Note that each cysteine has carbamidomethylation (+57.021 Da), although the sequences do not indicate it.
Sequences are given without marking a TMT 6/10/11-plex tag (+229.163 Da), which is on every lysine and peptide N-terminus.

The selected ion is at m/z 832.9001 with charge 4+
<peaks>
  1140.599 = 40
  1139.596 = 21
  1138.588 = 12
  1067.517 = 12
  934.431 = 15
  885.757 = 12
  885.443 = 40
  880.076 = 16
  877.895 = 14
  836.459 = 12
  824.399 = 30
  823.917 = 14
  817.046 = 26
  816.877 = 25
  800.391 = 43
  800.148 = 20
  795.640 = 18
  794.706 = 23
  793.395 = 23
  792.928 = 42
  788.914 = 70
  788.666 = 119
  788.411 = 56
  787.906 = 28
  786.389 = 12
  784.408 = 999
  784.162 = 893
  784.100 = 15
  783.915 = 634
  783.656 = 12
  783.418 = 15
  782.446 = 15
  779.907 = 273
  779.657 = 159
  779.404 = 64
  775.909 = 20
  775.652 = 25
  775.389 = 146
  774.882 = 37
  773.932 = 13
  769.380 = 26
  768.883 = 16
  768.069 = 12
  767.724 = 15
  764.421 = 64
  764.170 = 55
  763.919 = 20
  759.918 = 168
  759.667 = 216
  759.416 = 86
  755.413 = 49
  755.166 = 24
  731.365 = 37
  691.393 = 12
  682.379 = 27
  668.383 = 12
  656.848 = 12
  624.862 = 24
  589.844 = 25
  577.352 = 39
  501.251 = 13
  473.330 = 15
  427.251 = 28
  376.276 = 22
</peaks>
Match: KNNNHLS[+79.9663]DIS[+79.9663]QNS[+79.9663]KEDSNK
Est. probability: 55%
Annotation: y1 = 376.276; y3 = 577.352; y6 2+ = 589.844; b7-H3PO4 2+ = 624.862; b8-H3PO4 2+ = 682.379; b8 2+ = 731.365; b9-NH3 2+ = 779.404; b9 2+ = 787.906; y10 2+ = 877.895; y11-H3PO4 2+ = 885.443; y11 2+ = 934.431

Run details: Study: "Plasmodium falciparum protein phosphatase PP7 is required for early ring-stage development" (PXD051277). The sample under study is from Plasmodium falciparum 3D7. Sample details: strain: 3D7 DiCre PP7-HA:loxP; material: schizonts (saponin-lysed parasite pellet); medium: RPMI 1640 with Albumax II in human erythrocytes; extract: SMOAC phosphopeptide enrichment, basic reversed-phase fractionation; tmt channels: vehicle (DMSO) vs rapamycin-induced PP7 disruption, 5 each; fraction: fraction 4. For digestion, trypsin was used. Run on Orbitrap Eclipse, fragmented with CID.